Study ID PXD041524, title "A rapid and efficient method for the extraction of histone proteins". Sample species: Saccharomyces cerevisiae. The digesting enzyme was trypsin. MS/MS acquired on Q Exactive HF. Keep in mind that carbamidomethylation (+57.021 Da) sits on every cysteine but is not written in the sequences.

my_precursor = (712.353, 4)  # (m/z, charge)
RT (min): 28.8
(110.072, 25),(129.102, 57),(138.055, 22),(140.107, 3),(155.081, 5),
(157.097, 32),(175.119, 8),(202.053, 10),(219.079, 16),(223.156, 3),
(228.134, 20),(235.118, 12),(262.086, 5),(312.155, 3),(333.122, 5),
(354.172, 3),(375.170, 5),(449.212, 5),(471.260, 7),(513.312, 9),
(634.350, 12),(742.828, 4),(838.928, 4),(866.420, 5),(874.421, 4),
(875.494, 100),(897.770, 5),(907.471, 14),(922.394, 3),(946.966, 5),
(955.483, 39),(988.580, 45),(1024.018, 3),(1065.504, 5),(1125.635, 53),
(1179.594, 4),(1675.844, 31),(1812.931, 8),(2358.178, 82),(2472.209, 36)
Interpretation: GVAM[Oxidation]NPVDHPHGGGNHQHIGK[Propionyl]ASTISR [0.90]
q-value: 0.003
Protein match: Large ribosomal subunit protein uL2B (RPL2B, P0CX46)
Protein positions: 201-227
Protein's organism: Saccharomyces cerevisiae
Order not fixed by the main ion series: G1-V2, P6-D8, G12-Q17, G20-K21, A22-S26
Fragment matches: y8 (875.49), y22 (2358.18), a2 (129.10), y10 (1125.64), y9 (988.58), y18++ (955.48), y23 (2472.21), b2 (157.10), y16 (1675.84), immonium H (110.07), b3 (228.13), int AM[Oxidation] (219.08), int HP (235.12), y6 (634.35), y17 (1812.93), y1 (175.12), int PVDH (449.21), b4 (375.17), int AM[Oxidation]N (333.12), y18-NH3++ (946.97), int M[Oxidation]N (262.09), y22++ (1179.59), y19++ (1024.02), int PVD (312.16)